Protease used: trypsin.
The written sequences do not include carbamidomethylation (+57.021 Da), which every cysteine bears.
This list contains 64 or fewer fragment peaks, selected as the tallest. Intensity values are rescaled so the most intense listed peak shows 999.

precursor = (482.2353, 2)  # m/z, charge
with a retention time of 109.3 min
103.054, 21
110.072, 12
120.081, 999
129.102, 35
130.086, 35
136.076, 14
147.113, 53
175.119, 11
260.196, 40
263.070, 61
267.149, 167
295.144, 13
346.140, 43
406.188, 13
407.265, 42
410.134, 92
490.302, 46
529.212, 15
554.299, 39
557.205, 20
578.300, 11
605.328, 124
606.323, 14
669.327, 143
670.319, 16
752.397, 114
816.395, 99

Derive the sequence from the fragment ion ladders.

For precursor m/z 482.2353 and charge 2+: neutral mass 962.456 Da.

Start at 19.018 (water plus a proton) and follow the y series from the C-terminus:
y1 147.113: +128.095 = K
y2 260.196: +113.083 = L/I
y3 407.265: +147.069 = F
y4 554.299: +147.034 = M(+15.99)
y5 669.327: +115.028 = D
y6 816.395: +147.068 = F
Step from the final y ion to the whole peptide (MH+): 147.07 = F

b series, N-terminal residue first, counted from a proton (1.007):
b2 295.144: +294.137 = tentatively F + F
b4 557.205: +262.061 = possibly D + M(+15.99), or M + M
Final b -> MH+ less water: 388.25 = an unresolved gap

The matched sequence, FFDM(ox)FLK, has a theoretical mass of 962.457 Da. The steps do not tell L from I, so the letters chosen there are not shown by the ladders.

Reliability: firm
Interpreted peaks:
- y1, 147.113
- y2, 260.196
- y3, 407.265
- y4, 554.299
- y5, 669.327
- y6, 816.395
- b2, 295.144
- b4, 557.205
- y1-H2O, 129.102
- y1-NH3, 130.086
- y4-CH4SO, 490.302
- y5-CH4SO, 605.328
- y6-CH4SO, 752.397
- a2, 267.149
- a4, 529.212
- int(DM(ox)), 263.070
- int(FDM(ox)), 410.134
- immonium F, 120.081